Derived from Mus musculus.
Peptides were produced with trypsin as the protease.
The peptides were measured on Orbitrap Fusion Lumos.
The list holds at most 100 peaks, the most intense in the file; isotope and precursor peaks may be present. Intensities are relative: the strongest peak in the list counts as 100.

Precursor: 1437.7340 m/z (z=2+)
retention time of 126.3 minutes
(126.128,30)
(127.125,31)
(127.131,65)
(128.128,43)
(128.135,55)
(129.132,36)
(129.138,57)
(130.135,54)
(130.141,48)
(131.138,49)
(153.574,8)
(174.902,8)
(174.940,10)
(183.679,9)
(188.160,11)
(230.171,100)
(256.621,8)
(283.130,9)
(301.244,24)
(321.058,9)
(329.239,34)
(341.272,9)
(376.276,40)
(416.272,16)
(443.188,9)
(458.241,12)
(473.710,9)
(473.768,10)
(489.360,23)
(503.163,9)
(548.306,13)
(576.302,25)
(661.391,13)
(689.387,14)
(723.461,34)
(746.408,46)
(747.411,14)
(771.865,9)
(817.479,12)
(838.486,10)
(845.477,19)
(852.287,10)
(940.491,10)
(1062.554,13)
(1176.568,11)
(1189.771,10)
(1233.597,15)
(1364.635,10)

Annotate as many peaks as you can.
tag ion = 230.171, reporter = 127.131, reporter = 129.138, reporter = 128.135, reporter = 130.135, reporter = 131.138, reporter = 130.141, b5 = 746.408, reporter = 128.128, y1 = 376.276, reporter = 129.132, y4 = 723.461, b1 = 329.239, reporter = 127.125, reporter = 126.128, b3 = 576.302, a1 = 301.244, y2 = 489.360, b6 = 845.477, b2 = 416.272, b10 = 1233.597, b4 = 689.387, b5 isotope = 747.411, a3 = 548.306, a4 = 661.391, a6 = 817.479, b9 = 1176.568, b11 = 1364.635, y5 = 838.486

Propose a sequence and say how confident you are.
[+229.1629]-VSC[+57.0215]LGVTDDGMAVATGSWDSFLK[+229.1629]
Estimated confidence: 0.99
Could also be: none found